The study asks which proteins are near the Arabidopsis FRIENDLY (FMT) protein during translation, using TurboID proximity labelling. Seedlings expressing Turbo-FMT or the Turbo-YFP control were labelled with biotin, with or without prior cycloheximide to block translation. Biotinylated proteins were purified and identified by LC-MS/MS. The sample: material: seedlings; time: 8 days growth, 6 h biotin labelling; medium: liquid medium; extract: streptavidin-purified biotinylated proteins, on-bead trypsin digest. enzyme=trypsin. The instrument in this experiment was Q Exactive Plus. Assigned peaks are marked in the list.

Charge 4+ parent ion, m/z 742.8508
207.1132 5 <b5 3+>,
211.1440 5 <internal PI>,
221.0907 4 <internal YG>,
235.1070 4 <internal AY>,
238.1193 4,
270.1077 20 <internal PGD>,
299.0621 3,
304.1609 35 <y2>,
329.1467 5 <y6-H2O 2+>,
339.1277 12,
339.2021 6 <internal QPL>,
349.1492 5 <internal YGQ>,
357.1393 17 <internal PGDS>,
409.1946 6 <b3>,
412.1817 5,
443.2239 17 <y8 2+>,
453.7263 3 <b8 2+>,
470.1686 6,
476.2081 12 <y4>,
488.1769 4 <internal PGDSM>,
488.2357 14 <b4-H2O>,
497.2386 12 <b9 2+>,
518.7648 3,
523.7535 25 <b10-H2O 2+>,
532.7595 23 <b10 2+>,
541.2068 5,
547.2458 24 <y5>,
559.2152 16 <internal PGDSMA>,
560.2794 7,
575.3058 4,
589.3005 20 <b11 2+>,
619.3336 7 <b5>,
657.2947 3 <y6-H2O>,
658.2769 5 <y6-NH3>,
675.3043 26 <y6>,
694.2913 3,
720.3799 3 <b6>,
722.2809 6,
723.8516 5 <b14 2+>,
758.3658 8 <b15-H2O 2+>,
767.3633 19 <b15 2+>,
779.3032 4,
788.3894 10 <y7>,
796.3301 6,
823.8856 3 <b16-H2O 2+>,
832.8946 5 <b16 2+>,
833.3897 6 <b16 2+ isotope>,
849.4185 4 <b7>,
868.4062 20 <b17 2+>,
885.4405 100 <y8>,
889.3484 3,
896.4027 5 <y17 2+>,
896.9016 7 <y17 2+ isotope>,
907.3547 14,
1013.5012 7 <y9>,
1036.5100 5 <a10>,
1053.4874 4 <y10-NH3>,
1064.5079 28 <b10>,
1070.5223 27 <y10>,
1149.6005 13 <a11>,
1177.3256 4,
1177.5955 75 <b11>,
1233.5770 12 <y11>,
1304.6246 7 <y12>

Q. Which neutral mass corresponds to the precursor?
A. The calculation (m/z − 1.00728) × 4 returns 2967.374 Da.

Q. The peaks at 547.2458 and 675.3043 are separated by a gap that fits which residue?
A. The gap is 128.0585, which matches glutamine (Q), residue mass 128.0586.

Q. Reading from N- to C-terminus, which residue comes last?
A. Arginine, written R.

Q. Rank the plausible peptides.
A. DRHPITEGSAIPGDSMAYGQPLQAGDER
ID confidence: secure

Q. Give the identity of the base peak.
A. For m/z 885.4405, the assignment is y8: the last 8 residues (PLQAGDER), charge 1+.

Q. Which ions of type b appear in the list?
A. b3, b5, b6, b7, b8, b9, b10, b11, b14, b15, b16 and b17.

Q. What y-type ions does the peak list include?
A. y2, y4, y5, y6, y7, y8, y9, y10, y11, y12 and y17.

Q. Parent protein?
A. Varicose-related protein (VCR, Q9LTT9), residues 824 to 851; number of other genes with the same peptide: 3.